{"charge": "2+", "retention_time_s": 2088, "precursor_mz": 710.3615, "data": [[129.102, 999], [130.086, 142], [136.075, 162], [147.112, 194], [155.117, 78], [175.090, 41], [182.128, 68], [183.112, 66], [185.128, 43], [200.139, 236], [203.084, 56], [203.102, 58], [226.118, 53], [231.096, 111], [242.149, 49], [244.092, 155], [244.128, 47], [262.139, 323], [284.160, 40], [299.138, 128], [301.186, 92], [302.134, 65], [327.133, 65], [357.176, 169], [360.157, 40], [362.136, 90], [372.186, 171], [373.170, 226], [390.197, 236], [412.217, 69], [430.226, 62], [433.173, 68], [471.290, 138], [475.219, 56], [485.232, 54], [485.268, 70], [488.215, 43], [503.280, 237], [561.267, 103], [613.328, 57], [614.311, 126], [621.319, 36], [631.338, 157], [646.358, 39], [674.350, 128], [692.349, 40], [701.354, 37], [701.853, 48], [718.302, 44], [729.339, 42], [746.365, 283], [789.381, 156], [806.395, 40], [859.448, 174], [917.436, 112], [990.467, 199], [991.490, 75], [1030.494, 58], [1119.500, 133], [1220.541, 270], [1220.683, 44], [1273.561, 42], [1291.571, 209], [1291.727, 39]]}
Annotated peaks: y1 +K (147.112), y2 +D (262.139), y3 +Q (390.197), y4 +L (503.280), y5 +Q (631.338), y6 +D (746.365), y7 +I (859.448), b2 +KA (200.139), b3 +T (301.186), b4 +E (430.226), b5 +M (561.267), b6 +I (674.350), b7 +D (789.381), b8 +Q (917.436), y1-H2O (129.102), y1-NH3 (130.086), y2-H2O (244.128), y3-H2O (372.186), y3-NH3 (373.170), y4-H2O (485.268), y5-H2O (613.328), y5-NH3 (614.311), y6-NH3 (729.339), b2-H2O (182.128), b2-NH3 (183.112), b3-NH3 (284.160), b4-H2O (412.217), a6 (646.358), p-H2O 2+ (701.354), TE-CO internal (203.102), TE internal (231.096), QL internal (242.149), DQ internal (244.092), ATE internal (302.134), IDQ internal (357.176), MID internal (360.157), TEM internal (362.136), ATEM internal (433.173), TEMI internal (475.219), DQLQ internal (485.232), MIDQ internal (488.215), p-H2O 2+ M+1 (701.853)
Best match: KATEMIDQLQDK
Assignment confidence: high
PTMs: none
Molecular formula: C59H102N16O22S
Calculated monoisotopic mass: 1418.7075 Da
Precursor mass error: +0.6 ppm
Share of listed intensity explained: 74%
Bonds covered: 10 of 11
Source protein: Nesprin-1 (SYNE1, Q8NF91)
Location: 5222-5233
Precursor neutral mass: 1418.708 Da

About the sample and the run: The specimen is from Homo sapiens. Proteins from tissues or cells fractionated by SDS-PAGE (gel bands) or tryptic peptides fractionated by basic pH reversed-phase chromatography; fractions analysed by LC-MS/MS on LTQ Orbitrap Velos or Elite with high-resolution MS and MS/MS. Conditions of this sample: clinical group: histologically normal; time: adult; material: CD8+ T cells; extract: basic reversed-phase peptide fractionation; method: basic reversed-phase fractionation, LTQ Orbitrap Elite; fraction: 27. Digest: trypsin. Tandem mass spectra were obtained by HCD.